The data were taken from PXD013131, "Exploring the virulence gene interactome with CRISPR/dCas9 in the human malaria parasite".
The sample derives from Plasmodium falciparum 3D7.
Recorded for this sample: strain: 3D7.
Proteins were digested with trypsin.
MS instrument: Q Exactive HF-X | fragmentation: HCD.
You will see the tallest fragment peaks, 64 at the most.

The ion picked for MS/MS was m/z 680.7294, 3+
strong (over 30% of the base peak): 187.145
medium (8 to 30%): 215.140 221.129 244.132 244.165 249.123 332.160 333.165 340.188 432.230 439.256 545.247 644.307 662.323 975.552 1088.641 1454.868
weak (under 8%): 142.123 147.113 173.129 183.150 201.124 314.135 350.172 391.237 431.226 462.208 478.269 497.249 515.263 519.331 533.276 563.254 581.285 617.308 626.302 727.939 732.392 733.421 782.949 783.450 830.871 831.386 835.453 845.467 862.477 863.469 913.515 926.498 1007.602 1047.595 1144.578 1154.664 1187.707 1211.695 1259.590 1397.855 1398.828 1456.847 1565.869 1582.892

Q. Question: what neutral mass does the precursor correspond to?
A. 2039.166 Da. Working: subtract the proton mass 1.00728 from the m/z, then multiply by 3.

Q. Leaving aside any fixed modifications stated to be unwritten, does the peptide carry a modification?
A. No, none.

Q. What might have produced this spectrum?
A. TISGVQGPLVIIEDVKFPK
Estimated confidence: 0.99

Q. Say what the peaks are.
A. 147.113 is y1 | 244.165 is y2 | 391.237 is y3 | 519.331 is y4 | 733.421 is y6 | 862.477 is y7 | 975.552 is y8 | 1088.641 is y9 | 1187.707 is y10 | 1397.855 is y12 | 1454.868 is y13 | 727.939 is y13 2+ | 1582.892 is y14 | 913.515 is y17 2+ | 215.140 is b2 | 1565.869 is y14-NH3 | 782.949 is y14-H2O 2+ | 783.450 is y14-NH3 2+ | 835.453 is b9-H2O | 187.145 is a2 | 173.129 is int. IS-CO | 201.124 is int. IS | 244.132 is int. SGV

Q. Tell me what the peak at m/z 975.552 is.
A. At m/z 975.552: y8, corresponding to the last 8 residues (IEDVKFPK), charge 1+.

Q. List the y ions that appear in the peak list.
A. y1, y2, y3, y4, y6, y7, y8, y9, y10, y12, y13, y14 and y17.